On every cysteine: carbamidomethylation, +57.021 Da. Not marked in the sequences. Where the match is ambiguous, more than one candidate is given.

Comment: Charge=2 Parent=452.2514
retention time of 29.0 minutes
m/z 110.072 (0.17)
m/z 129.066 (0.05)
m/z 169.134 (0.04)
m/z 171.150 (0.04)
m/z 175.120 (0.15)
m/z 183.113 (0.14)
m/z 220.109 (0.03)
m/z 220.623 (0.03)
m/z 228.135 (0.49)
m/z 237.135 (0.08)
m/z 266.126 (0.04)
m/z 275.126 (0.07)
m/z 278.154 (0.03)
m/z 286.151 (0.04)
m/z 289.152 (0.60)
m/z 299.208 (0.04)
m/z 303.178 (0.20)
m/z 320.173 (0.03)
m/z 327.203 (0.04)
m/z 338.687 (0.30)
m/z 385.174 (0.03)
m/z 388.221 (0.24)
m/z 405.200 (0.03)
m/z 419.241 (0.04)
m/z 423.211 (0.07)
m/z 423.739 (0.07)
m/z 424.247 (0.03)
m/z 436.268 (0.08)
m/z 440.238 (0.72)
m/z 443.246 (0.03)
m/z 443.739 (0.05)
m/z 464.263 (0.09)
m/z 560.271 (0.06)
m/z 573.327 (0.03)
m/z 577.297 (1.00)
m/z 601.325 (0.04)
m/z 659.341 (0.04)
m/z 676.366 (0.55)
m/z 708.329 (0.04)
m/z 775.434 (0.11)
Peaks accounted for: y4 (577.297), y3 (440.238), y4++ (289.152), y5 (676.366), b3 (228.135), y5++ (338.687), y6++ (388.221), y2 (303.178), imm. H (110.072), y1 (175.120), y6 (775.434), b5 (464.263), a5 (436.268), int. VH (237.135), y3-NH3 (423.211), int. HH (275.126), y7++ (423.739), y4-NH3 (560.271), p-NH3++ (443.739), b2 (129.066), a4 (299.208), int. HQ (266.126), y5-NH3 (659.341), b6 (601.325), b4 (327.203), y2-NH3 (286.151), p-H2O++ (443.246), a6 (573.327)
Possible identities:
#1 GAVVHHQR	firm
Modifications: none | Calculated monoisotopic mass: 902.4835 Da | Precursor error: +5.3 ppm | Bond coverage: 7 of 7 | Taxon: Homo sapiens | Measured neutral mass: 902.488 Da | Residues the ladder does not order: none

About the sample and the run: Organism of origin: Homo sapiens. The experiment used HCD for fragmentation.